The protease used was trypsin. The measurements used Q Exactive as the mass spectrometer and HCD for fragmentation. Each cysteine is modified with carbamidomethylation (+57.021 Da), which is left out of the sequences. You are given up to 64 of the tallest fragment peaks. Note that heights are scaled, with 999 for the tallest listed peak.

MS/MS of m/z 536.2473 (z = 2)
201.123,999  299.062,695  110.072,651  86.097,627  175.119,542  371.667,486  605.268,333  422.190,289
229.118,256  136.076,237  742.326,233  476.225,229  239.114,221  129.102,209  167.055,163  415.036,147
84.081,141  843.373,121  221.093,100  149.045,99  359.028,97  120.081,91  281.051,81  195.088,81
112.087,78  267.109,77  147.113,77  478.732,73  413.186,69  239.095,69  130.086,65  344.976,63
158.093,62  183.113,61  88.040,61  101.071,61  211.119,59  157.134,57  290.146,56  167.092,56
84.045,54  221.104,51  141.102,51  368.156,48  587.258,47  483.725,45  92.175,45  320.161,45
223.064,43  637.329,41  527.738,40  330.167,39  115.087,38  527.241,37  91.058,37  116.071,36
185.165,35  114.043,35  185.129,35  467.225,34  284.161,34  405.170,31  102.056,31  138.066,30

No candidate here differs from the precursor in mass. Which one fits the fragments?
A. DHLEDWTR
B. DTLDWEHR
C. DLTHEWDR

The answer is C, DLTHEWDR.

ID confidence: 99%
Marked peaks: 201.123 = a2, 110.072 = imm. H, 86.097 = imm. L/I, 175.119 = y1, 371.667 = y5^2, 605.268 = y4, 422.190 = y6^2, 229.118 = b2, 742.326 = y5, 476.225 = y3, 239.114 = internal TH, 843.373 = y6, 112.087 = imm. R-17, 267.109 = internal HE, 478.732 = y7^2, 413.186 = y6-18^2, 158.093 = y1-17, 88.040 = a1, 211.119 = internal TH-28, 290.146 = y2, 84.045 = imm. E-18, 221.104 = internal TH-18, 368.156 = internal THE, 587.258 = y4-18, 527.738 = prec-17^2, 330.167 = b3, 527.241 = prec-18^2, 467.225 = b4, 102.056 = imm. E